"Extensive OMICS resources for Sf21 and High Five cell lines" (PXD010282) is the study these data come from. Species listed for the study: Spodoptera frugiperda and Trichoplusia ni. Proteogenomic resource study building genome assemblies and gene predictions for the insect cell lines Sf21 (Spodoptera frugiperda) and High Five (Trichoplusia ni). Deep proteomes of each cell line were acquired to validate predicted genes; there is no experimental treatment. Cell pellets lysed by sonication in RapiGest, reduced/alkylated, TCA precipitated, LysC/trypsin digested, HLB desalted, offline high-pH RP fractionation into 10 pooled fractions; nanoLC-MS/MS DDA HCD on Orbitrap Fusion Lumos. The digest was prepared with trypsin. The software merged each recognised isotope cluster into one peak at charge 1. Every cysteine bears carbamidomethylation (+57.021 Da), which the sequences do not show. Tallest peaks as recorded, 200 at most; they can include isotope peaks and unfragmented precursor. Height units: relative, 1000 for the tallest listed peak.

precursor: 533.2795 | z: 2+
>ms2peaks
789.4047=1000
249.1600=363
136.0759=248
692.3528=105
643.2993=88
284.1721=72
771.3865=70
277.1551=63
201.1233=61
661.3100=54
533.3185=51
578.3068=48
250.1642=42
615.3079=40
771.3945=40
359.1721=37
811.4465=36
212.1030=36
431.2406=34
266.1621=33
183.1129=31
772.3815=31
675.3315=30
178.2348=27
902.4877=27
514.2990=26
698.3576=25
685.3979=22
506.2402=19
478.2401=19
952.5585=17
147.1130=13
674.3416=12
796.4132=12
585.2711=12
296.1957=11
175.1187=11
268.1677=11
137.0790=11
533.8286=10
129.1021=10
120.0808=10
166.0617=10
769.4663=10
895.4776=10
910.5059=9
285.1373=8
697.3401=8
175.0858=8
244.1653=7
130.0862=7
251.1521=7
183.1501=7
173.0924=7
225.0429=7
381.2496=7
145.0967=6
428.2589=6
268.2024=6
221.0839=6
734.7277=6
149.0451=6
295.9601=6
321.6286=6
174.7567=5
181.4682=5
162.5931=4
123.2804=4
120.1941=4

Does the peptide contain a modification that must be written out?
No.

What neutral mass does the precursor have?
1064.544 Da. Working: subtract the proton mass 1.00728 from the m/z, then multiply by 2.

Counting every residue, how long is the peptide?
Peptide length = 8 residues.

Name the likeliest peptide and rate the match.
YLPNFFHK, 99%

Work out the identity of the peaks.
147.1130	y1
284.1721	y2
431.2406	y3
578.3068	y4
692.3528	y5
789.4047	y6
902.4877	y7
277.1551	b2
129.1021	y1-H2O
130.0862	y1-NH3
266.1621	y2-H2O
675.3315	y5-NH3
249.1600	a2
212.1030	internal PN
285.1373	internal FH
359.1721	internal PNF
506.2402	internal PNFF
643.2993	internal PNFFH
120.0808	imm F
136.0759	imm Y
137.0790	imm Y M+1
250.1642	a2 M+1

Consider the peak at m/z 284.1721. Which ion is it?
Ion y2 is the peak at m/z 284.1721: the last 2 residues (HK), charge 1+.

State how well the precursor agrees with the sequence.
The calculated m/z is 533.2795, so the error is +0.1 ppm.

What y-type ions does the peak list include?
y1, y2, y3, y4, y5, y6 and y7.